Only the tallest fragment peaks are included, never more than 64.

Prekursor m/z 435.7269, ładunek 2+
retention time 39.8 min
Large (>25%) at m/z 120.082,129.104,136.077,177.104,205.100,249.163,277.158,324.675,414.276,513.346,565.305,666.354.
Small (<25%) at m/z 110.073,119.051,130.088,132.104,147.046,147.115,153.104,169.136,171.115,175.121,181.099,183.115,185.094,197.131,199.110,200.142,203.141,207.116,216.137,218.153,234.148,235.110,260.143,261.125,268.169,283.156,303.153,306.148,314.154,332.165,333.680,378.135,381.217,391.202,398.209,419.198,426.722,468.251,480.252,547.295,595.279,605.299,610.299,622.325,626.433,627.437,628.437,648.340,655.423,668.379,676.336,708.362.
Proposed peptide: GFTPSFSK
Estimated confidence: 99%
Mods: none
Elemental formula: C41H59N9O12
Calculated monoisotopic mass: 869.4283 Da
Precursor mass error: +12.5 ppm
Explained intensity: 57%
Backbone bonds with an ion: 6 of 7
Residues whose order the peaks leave open: G1-F2
Assignments: 177.104 a2 | 120.082 immonium F | 565.305 y5 | 205.100 b2 | 324.675 y6-H2O++ | 666.354 y6 | 129.104 y1-H2O | 283.156 y5++ | 147.115 y1 | 468.251 y4 | 234.148 y2 | 381.217 y3 | 426.722 p-H2O++ | 130.088 y1-NH3 | 306.148 b3 | 207.116 int(SF-CO) | 547.295 y5-H2O | 398.209 y7-H2O++ | 181.099 int(TP-H2O) | 314.154 int(PSF-H2O) | 419.198 int(PSFS) | 648.340 y6-H2O | 333.680 y6++ | 199.110 int(TP) | 185.094 int(PS) | 332.165 int(PSF) | 216.137 y2-H2O | 171.115 int(TP-CO) | 235.110 int(SF)

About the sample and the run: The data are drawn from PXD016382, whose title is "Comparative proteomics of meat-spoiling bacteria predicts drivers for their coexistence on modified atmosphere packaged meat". The sample: material: bacterial cells; medium: meat simulation medium; time: exponential growth phase. Cleavage enzyme: trypsin. Instrument: Q Exactive HF-X; fragmentation: HCD.